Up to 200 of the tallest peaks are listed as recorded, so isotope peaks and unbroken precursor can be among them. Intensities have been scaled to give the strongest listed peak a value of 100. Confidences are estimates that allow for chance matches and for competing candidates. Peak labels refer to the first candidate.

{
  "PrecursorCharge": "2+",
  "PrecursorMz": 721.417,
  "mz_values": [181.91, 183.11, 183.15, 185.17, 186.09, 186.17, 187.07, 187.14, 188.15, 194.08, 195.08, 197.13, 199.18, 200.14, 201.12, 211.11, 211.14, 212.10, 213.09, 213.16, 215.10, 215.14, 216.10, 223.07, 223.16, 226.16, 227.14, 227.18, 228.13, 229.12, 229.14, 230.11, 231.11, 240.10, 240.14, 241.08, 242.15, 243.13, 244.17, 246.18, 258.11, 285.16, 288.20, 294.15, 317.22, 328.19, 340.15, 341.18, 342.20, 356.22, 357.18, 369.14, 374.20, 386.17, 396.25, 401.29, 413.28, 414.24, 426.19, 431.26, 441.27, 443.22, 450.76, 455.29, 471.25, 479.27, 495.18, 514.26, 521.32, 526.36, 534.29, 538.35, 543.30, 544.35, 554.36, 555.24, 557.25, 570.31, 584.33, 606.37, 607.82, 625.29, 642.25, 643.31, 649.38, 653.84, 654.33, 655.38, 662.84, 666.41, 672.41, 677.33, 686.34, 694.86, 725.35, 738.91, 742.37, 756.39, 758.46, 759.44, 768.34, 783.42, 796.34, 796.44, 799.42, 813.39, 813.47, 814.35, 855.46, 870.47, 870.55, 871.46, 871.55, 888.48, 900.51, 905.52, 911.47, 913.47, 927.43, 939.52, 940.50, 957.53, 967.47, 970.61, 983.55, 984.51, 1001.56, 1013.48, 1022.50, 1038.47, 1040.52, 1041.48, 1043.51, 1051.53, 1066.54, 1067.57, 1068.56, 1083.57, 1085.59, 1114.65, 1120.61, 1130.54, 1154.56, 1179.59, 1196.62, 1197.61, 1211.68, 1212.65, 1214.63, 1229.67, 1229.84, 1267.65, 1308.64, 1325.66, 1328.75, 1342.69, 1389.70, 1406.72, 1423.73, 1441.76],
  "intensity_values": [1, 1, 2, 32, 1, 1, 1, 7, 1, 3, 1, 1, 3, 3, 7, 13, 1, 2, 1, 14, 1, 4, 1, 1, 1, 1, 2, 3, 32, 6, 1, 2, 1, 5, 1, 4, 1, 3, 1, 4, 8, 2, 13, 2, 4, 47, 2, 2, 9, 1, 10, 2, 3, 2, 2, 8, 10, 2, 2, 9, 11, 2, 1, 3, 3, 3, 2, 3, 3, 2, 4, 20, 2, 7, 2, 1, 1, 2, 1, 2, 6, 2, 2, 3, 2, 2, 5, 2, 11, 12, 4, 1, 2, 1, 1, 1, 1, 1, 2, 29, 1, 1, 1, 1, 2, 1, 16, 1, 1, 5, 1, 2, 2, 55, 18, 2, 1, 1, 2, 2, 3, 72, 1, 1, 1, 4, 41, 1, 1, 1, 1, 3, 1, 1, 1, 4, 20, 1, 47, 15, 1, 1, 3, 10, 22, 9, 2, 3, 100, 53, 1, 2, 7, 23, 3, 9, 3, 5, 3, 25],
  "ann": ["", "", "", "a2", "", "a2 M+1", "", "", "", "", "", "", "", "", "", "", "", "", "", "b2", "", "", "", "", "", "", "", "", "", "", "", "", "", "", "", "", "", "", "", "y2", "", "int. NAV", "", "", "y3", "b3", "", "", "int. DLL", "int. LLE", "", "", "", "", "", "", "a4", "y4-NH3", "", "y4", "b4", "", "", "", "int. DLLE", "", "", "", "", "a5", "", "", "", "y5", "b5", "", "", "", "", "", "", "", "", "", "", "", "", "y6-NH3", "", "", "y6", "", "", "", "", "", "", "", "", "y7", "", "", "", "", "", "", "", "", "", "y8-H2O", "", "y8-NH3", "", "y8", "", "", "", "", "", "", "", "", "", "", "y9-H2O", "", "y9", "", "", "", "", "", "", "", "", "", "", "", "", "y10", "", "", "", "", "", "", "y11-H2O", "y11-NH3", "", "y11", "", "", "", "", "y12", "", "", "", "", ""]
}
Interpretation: LVDLLESQLNAVK
Certainty: secure, 99%
Modifications: none; Intensity explained: 34%; Protein's organism: Saccharomyces cerevisiae

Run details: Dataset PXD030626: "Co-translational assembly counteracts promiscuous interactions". Material from Saccharomyces cerevisiae was analysed. Experimental condition: material: affinity pull-down eluate. Protease for the digest: trypsin. Which instrument? Orbitrap Fusion Lumos. Fragment peaks have been charge-reduced to 1+ wherever their charge could be determined.